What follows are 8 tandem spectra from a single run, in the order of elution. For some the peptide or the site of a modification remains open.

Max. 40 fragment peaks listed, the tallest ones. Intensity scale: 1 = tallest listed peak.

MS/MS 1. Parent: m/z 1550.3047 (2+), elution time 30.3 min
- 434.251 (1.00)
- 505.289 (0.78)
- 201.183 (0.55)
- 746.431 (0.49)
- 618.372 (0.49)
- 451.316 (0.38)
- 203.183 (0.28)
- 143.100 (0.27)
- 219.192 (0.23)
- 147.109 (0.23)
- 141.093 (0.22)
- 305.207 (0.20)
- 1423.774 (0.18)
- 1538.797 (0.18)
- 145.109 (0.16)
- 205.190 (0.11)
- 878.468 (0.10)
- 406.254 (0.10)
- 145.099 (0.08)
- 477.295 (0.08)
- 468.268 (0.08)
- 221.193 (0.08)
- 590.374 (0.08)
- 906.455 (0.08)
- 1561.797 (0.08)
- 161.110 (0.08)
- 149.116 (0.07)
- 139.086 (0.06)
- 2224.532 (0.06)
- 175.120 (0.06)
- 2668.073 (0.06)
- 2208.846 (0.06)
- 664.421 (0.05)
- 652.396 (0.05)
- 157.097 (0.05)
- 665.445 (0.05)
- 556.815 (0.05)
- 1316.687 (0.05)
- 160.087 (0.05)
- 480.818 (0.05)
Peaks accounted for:
- 451.316: y1 +K[iTRAQ8plex]
- 665.445: y3 +TL
- 1423.774: y10
- 1538.797: y11 +D
- 434.251: b1 +[iTRAQ8plex]-E
- 505.289: b2 +A
- 618.372: b3 +L
- 746.431: b4 +Q
- 906.455: b5 +C[Carbamidomethyl]
- 406.254: a1
- 477.295: a2
- 590.374: a3
- 878.468: a5
Best hit: [iTRAQ8plex]-EALQC[Carbamidomethyl]PTLVEDDRTGMSPETLK[iTRAQ8plex] via the M+1 peak
Estimated probability: 90%
Modified residues: an iTRAQ 8-plex tag on the N-terminus, carbamidomethylation on C5 and an iTRAQ 8-plex tag on K22
Elemental formula: C117[13C]14H220N34[15N]2O45S2
Intensity explained: 54%
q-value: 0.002
Protein's organism: Microcystis aeruginosa

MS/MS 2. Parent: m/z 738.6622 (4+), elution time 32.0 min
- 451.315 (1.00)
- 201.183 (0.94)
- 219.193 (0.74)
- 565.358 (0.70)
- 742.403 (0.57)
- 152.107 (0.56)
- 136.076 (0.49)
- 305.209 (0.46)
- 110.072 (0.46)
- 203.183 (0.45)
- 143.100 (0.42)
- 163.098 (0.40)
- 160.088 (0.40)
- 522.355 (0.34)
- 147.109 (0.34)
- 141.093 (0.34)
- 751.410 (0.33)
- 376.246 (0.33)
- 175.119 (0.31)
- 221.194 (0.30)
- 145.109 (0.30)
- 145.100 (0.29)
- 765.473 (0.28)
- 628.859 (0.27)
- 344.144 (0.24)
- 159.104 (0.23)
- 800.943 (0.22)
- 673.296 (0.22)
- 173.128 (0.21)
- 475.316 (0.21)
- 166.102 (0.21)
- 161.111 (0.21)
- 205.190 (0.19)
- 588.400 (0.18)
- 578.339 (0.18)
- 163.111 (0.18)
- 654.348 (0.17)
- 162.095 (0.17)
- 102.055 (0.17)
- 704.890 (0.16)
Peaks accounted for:
- 451.315: y1 +K[iTRAQ8plex]
- 565.358: y2 +N
- 765.473: y4 +SI
- 376.246: b1 +[iTRAQ8plex]-A
- 475.316: b2 +V
- 588.400: b3 +I
- 578.339: b8^2
- 628.859: b9^2 +T
- 751.410: b12^2 +STG
- 800.943: b13^2 +V
- 742.403: b12-18^2
- 344.144: internal-LN[Deamidated]D
- 102.055: immonium E
- 110.072: immonium H
- 305.209: cleaved tag
Best hit: [iTRAQ8plex]-AVIITHSETSTGVLN[Deamidated]DLESINK[iTRAQ8plex] via the M+1 peak
Estimated probability: 60%

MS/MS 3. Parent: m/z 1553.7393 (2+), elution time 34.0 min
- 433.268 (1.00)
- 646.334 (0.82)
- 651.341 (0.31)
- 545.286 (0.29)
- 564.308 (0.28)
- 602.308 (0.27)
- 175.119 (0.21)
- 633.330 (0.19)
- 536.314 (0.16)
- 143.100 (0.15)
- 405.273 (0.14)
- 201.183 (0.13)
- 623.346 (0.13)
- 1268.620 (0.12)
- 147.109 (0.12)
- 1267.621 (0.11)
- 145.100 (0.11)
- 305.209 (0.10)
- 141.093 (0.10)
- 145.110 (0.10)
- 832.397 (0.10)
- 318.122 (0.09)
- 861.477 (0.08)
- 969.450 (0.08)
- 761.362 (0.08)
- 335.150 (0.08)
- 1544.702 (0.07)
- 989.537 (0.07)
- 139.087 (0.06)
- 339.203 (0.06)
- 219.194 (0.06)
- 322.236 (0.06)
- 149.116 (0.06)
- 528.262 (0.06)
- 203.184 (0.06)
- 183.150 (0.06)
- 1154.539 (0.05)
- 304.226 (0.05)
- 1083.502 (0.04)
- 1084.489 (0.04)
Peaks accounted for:
- 175.119: y1 +R
- 335.150: y2 +C[Carbamidomethyl]
- 545.286: y4 +PI
- 646.334: y5 +T
- 761.362: y6 +D
- 832.397: y7 +A
- 969.450: y8 +H
- 1083.502: y9 +N
- 1154.539: y10 +A
- 1267.621: y11 +L
- 433.268: b1 +[iTRAQ8plex]-Q
- 564.308: b2 +M
- 651.341: b3 +S
- 861.477: b5 +PL
- 989.537: b6 +Q
- 318.122: y2-17
- 528.262: y4-17
- 633.330: b3-18
- 405.273: a1
- 536.314: a2
- 623.346: a3
- 339.203: internal-PLQ
- 1268.620: y11 13C
Best hit: [iTRAQ8plex]-QMSPLQQSQVMC[Carbamidomethyl]DLANHADTPIC[Carbamidomethyl]R via the M+2 peak
Estimated probability: 95%
Modified residues: an iTRAQ 8-plex tag on the N-terminus, carbamidomethylation on C12 and carbamidomethylation on C23
Elemental formula: C120[13C]7H210N39[15N]O42S4
Intensity explained: 74%
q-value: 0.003
Protein's organism: Microcystis aeruginosa

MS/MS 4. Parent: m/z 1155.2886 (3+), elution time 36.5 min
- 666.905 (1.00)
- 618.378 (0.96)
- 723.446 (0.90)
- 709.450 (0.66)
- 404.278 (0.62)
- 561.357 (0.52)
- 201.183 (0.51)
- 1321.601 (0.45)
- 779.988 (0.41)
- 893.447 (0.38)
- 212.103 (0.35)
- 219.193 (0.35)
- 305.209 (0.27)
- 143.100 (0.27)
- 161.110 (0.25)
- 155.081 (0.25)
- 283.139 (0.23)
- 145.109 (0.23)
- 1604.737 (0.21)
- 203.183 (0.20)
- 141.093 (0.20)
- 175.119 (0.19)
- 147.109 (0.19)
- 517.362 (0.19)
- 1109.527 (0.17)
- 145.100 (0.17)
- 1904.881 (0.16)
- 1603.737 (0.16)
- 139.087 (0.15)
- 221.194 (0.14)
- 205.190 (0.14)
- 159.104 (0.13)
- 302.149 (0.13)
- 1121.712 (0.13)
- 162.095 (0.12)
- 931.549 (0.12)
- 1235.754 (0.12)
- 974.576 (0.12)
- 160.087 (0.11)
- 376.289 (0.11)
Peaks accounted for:
- 175.119: y1 +R
- 893.447: y7
- 1109.527: y9 +TD
- 1321.601: y11 +PD
- 1603.737: y14 +PNA
- 1904.881: y17 +PGF
- 404.278: b1 +[iTRAQ8plex]-V
- 517.362: b2 +L
- 1121.712: b5 +GK[iTRAQ8plex]D
- 561.357: b5^2
- 1235.754: b6 +N
- 618.378: b6^2
- 666.905: b7^2 +P
- 723.446: b8^2 +I
- 779.988: b9^2 +I
- 376.289: a1
- 155.081: internal-PG
- 212.103: internal-NP
- 283.139: internal-PNA
- 302.149: internal-PGF
- 305.209: cleaved tag
- 1604.737: y14 13C
Best hit: [iTRAQ8plex]-VLGK[iTRAQ8plex]DNPIIPGFPNAPDTDYANEQLR via the M+1 peak
Estimated probability: 90%
Modified residues: an iTRAQ 8-plex tag on the N-terminus and an iTRAQ 8-plex tag on K4
Elemental formula: C141[13C]14H244N40[15N]2O47
Intensity explained: 66%
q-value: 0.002
Protein's organism: Microcystis aeruginosa

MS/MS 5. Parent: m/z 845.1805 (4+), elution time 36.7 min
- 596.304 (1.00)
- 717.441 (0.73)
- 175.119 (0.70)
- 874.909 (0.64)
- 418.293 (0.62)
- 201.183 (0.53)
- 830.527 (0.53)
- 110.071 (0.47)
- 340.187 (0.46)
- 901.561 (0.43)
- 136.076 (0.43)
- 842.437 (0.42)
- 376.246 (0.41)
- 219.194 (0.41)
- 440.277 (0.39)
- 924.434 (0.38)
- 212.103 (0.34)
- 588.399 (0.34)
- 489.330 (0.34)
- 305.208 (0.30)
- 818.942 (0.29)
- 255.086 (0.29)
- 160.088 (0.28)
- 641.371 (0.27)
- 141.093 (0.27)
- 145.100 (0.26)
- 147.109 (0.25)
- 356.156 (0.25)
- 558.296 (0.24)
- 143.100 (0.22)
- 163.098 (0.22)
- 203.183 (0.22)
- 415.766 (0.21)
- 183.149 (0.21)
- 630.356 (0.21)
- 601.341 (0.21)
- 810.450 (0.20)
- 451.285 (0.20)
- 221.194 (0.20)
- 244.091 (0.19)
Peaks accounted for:
- 175.119: y1 +R
- 558.296: y5
- 596.304: y10^2
- 874.909: y17^2
- 924.434: y18^2 +V
- 418.293: b1 +[iTRAQ8plex]-L
- 489.330: b2 +A
- 588.399: b3 +V
- 717.441: b4 +E
- 830.527: b5 +L
- 901.561: b6 +A
- 244.091: internal-QN[Deamidated]
- 136.076: immonium Y
Best hit: [iTRAQ8plex]-LAVELAQN[Deamidated]GASAVVGPSGGSDGWAYRPSAQR via the M+1 peak
Estimated probability: 75%
Could also be: [iTRAQ8plex]-LAVELAQ[Deamidated]N[Deamidated]GASAVVGPSGGSDGWAYRPSAQR, probability 5%
The extra dalton could be deamidation or an isotope peak.
Protein's organism: Microcystis aeruginosa

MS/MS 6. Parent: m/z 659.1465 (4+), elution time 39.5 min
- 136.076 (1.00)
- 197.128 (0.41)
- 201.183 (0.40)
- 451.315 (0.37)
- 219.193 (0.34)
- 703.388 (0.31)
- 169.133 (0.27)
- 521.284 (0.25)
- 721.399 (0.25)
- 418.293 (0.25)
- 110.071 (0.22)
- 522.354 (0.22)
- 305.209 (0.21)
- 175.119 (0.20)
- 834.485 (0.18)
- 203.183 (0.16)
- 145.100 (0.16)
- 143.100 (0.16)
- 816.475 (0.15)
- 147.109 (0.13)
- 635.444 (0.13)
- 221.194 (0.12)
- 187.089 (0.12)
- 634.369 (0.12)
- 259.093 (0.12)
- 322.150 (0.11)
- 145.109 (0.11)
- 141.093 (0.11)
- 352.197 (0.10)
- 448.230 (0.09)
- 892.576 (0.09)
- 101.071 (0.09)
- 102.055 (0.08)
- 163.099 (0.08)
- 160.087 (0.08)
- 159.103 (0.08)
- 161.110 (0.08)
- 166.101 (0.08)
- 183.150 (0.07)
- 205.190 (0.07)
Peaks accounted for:
- 451.315: y1 +K[iTRAQ8plex]
- 522.354: y2 +A
- 635.444: y3 +I
- 892.576: y6 +ASV
- 521.284: b2 +[iTRAQ8plex]-SE
- 634.369: b3 +I
- 721.399: b4 +S
- 834.485: b5 +L
- 703.388: b4-18
- 816.475: b5-18
- 169.133: internal-PV-28
- 197.128: internal-PV
- 322.150: internal-PSH
- 102.055: immonium E
- 110.071: immonium H
- 136.076: immonium Y
- 305.209: cleaved tag
Best hit: [iTRAQ8plex]-SEISLYPVIPSHLASVIAK[iTRAQ8plex] via the M+1 peak
Estimated probability: 90%
Modified residues: an iTRAQ 8-plex tag on the N-terminus and an iTRAQ 8-plex tag on K19
Elemental formula: C108[13C]14H202N28[15N]2O33
Intensity explained: 58%
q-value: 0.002
Protein's organism: Microcystis aeruginosa

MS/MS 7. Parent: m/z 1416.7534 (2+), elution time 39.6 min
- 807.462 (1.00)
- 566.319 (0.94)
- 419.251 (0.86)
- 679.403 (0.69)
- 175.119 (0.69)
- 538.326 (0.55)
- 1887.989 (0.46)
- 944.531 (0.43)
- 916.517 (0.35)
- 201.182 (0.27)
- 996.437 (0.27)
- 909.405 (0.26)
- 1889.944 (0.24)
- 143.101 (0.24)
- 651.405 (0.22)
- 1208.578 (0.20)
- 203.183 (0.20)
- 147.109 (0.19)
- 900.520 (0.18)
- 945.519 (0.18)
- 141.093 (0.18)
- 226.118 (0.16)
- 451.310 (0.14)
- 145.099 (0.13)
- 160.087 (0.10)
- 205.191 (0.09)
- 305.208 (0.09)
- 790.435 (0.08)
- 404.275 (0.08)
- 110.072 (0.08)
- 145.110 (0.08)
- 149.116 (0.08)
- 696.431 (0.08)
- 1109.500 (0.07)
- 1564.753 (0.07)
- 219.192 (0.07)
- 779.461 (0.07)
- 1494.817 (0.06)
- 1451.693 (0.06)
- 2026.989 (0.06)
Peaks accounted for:
- 175.119: y1 +R
- 909.405: y8
- 996.437: y9 +S
- 1109.500: y10 +L
- 1208.578: y11 +V
- 1887.989: y17
- 419.251: b1 +[iTRAQ8plex]-N
- 566.319: b2 +F
- 679.403: b3 +I
- 807.462: b4 +Q
- 944.531: b5 +H
- 790.435: b4-17
- 538.326: a2
- 651.405: a3
- 226.118: internal-PQ
- 110.072: immonium H
Best hit: [iTRAQ8plex]-NFIQHPQVIIEVLSPSTGNYDR via the M+1 peak
Estimated probability: 90%
Modified residues: an iTRAQ 8-plex tag on the N-terminus
Elemental formula: C120[13C]7H199N34[15N]O38
Intensity explained: 68%
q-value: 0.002
Protein's organism: Microcystis aeruginosa

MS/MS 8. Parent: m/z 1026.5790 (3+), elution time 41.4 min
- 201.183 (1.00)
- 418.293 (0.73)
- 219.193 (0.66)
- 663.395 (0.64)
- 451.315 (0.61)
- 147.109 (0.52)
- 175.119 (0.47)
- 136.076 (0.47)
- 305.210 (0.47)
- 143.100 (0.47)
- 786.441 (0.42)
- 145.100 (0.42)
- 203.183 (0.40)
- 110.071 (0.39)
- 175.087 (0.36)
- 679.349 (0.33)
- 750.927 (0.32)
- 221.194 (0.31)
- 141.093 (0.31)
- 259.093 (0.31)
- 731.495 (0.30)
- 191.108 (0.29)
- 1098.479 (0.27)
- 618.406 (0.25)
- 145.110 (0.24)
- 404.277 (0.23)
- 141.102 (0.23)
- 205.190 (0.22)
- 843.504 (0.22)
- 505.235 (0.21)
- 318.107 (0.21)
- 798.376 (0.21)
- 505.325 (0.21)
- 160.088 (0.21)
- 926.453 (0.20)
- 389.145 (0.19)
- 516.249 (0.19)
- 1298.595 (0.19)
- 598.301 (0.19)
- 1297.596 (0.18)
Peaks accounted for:
- 451.315: y1 +K[iTRAQ8plex]
- 663.395: y3 +PD
- 418.293: b1 +[iTRAQ8plex]-I
- 505.325: b2 +S
- 618.406: b3 +I
- 731.495: b4 +L
- 110.071: immonium H
- 305.210: cleaved tag
Best hit: [iTRAQ8plex]-ISILGSTGSIGTQTLDIVTDHPDK[iTRAQ8plex] via the M+1 peak
Estimated probability: 75%

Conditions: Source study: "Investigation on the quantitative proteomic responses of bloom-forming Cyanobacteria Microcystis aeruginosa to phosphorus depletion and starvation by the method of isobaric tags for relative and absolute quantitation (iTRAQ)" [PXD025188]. Source species: Microcystis aeruginosa. The sample: strain: FACHB-905; material: cells; medium: BG-11 with varied phosphorus; time: 7 days; mixed conditions: phosphorus 5.4 mg/L (2 replicates), 0.054 mg/L (3 replicates), 0 mg/L (3 replicates); fraction: SCX fraction 9. enzyme=trypsin. Acquisition details: instrument Q Exactive HF, fragmentation HCD.